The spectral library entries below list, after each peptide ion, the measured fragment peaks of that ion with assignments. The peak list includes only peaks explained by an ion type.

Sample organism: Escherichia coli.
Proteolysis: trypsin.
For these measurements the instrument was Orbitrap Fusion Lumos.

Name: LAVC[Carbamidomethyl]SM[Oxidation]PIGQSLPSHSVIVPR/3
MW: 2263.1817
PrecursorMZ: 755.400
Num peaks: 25
157.133 12 a2+
175.119 14 y1+
183.149 19 int PI-CO
185.128 29 b2+
186.124 10 y3++
211.144 8 int PI
248.070 7 int C[Carbamidomethyl]S
260.106 8 int VC[Carbamidomethyl]
272.171 19 y2+
284.197 6 b3+
371.240 10 y3+
395.105 6 int C[Carbamidomethyl]SM[Oxidation]
396.224 7 int PIGQ
484.325 8 y4+
496.288 23 y9++
583.392 10 y5+
670.425 19 y6+
678.294 8 b6+
688.886 23 y13++
793.954 51 y15++
894.515 9 y8+
991.567 100 y9+
1104.652 16 y10+
1191.683 25 y11+
1376.764 22 y13+
Confidence: 0.99

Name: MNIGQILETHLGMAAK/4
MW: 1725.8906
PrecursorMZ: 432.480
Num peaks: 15
147.113 74 y1+
200.139 31 y2-H2O+
218.150 32 y2+
246.090 100 b2+
260.106 25 int GMA
289.187 23 y3+
299.171 20 int IGQ
359.175 23 b3+
405.718 42 y8-H2O++
470.239 18 y9-H2O++
477.249 32 y5+
526.781 78 y10-H2O++
527.228 27 b5-NH3+
544.255 33 b5+
590.333 56 y6+
Confidence: 0.99

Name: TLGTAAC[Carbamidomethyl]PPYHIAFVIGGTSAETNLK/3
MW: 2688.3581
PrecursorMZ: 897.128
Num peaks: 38
187.144 100 a2+
215.139 23 b2+
254.150 5 b3-H2O+
260.197 5 y2+
272.161 11 b3+
301.151 6 int GTAA
355.198 6 b4-H2O+
358.177 6 int PPY
373.208 4 b4+
374.240 11 y3+
426.235 8 b5-H2O+
444.246 4 b5+
475.288 16 y4+
495.235 14 int PPYH
497.272 9 b6-H2O+
604.330 6 y5+
608.319 9 int PPYHI
657.303 4 b7-H2O+
675.367 5 y6+
679.357 10 int PPYHIA
762.398 9 y7+
863.447 5 y8+
920.469 12 y9+
959.478 5 y10-H2O+
977.489 52 y10+
999.029 6 y19-H2O++
1008.034 32 y19++
1088.049 7 y20++
1090.575 26 y11+
1159.086 4 y22++
1189.641 10 y12+
1229.612 5 y24-NH3++
1238.119 7 y24++
1238.623 13 y24++ isotope
1336.710 10 y13+
1337.712 11 y13+ isotope
1407.746 15 y14+
1520.831 6 y15+
Confidence: 0.99

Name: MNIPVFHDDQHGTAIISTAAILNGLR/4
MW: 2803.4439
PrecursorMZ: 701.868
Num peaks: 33
157.134 6 int AI-CO
175.119 13 y1+
185.128 3 int AI
229.064 4 b2-NH3+
246.090 43 b2+
285.156 5 int LNG
345.225 12 y3+
359.174 12 b3+
442.241 9 y4-NH3+
459.268 60 y4+
555.324 5 y5-NH3+
572.352 100 y5+
685.435 52 y6+
746.835 7 b13++
747.336 9 b13++ isotope
756.473 56 y7+
773.349 14 b14-H2O++
782.354 38 b14++
827.509 18 y8+
830.388 4 b15-NH3++
838.895 58 b15++
895.438 22 b16++
928.556 5 y9+
929.948 15 b17-H2O++
938.954 5 b17++
980.474 13 b18-H2O++
980.974 17 b18-H2O++ isotope
989.477 4 b18++
1015.590 10 y10+
1015.991 9 b19-H2O++
1024.996 6 b19++
1060.515 16 b20++
1069.475 6 b9+
Confidence: 0.99